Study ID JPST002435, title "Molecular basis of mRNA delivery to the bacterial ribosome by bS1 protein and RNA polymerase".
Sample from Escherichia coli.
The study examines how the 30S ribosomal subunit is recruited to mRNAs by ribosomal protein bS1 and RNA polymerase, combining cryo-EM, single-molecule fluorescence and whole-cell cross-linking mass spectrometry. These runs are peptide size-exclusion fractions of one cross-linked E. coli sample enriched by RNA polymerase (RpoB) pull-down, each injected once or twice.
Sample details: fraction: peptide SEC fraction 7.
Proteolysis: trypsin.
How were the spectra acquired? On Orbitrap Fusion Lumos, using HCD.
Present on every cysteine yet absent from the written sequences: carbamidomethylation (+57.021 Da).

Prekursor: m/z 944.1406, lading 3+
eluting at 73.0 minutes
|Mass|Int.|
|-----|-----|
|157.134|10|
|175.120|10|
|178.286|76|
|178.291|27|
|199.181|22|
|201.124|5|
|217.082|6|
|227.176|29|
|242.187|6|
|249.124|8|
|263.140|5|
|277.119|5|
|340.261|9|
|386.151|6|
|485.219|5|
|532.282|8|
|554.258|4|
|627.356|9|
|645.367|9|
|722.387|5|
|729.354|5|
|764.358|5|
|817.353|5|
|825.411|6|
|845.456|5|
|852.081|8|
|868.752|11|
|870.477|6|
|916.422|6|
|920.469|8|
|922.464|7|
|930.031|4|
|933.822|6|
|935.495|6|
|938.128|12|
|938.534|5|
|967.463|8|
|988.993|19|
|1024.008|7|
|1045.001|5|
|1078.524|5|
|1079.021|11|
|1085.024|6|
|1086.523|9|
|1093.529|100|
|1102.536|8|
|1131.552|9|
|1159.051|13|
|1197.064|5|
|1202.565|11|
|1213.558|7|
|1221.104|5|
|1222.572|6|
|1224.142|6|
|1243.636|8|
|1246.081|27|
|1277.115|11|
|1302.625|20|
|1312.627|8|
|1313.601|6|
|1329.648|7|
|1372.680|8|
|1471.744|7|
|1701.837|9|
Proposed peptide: ILLSSMPGCAVTEVEID(-h2o)GVLHEYSTK, 30%
Observed mass: 2829.400 Da
What each peak is:
- 764.358: y6
- 1243.636: y11
- 1372.680: y12
- 1471.744: y13
- 1701.837: y15
- 1045.001: y19^2+
- 1093.529: y20^2+
- 1159.051: y21^2+
- 1202.565: y22^2+
- 1246.081: y23^2+
- 1302.625: y24^2+
- 868.752: y24^3+
- 227.176: b2
- 340.261: b3
- 645.367: b6
- 1085.024: y20-NH3^2+
- 627.356: b6-H2O
- 199.181: a2
- 201.124: int(LS)
- 386.151: int(PGCA)
- 485.219: int(PGCAV)